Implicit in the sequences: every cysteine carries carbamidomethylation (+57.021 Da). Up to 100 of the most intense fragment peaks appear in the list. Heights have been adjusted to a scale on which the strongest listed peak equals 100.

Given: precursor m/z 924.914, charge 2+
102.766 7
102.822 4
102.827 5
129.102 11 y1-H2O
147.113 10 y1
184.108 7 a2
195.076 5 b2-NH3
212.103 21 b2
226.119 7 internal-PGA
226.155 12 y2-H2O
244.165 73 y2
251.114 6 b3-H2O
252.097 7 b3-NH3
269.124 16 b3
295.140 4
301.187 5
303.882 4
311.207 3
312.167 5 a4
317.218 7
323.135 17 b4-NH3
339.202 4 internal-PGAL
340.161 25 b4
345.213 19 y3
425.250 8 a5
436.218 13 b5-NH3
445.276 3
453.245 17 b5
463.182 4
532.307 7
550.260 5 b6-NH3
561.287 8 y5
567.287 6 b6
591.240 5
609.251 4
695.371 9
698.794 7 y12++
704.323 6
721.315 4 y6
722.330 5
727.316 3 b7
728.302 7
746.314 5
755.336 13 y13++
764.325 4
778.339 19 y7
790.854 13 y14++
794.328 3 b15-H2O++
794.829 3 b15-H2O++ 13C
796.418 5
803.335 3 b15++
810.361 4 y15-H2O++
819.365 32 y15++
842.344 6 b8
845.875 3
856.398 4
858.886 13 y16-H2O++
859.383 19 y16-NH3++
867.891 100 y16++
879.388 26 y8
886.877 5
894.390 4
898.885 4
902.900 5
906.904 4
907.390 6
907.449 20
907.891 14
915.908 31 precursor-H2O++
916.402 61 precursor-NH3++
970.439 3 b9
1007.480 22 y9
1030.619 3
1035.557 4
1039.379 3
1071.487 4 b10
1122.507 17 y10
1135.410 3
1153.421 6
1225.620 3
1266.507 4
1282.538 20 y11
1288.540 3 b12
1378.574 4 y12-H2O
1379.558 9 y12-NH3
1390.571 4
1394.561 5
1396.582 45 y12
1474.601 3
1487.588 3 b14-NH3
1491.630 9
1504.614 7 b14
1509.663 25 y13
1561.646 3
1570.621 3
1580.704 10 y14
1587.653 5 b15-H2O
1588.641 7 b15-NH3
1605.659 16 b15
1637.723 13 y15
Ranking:
  NPGALNCDKTGCSETPK	confident, 99%
PTMs: only the fixed ones; Intensity explained: 79%; Precursor neutral mass: 1847.813 Da; Order not shown by the fragments: S13-E14

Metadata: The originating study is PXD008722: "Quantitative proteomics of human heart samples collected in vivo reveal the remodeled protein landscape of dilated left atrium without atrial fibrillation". Species of origin: Homo sapiens. Recorded for this sample: material: right atrium biopsy; clinical group: mitral valve regurgitation; fraction: 1. Protease: trypsin. Which instrument and fragmentation? Q Exactive and HCD.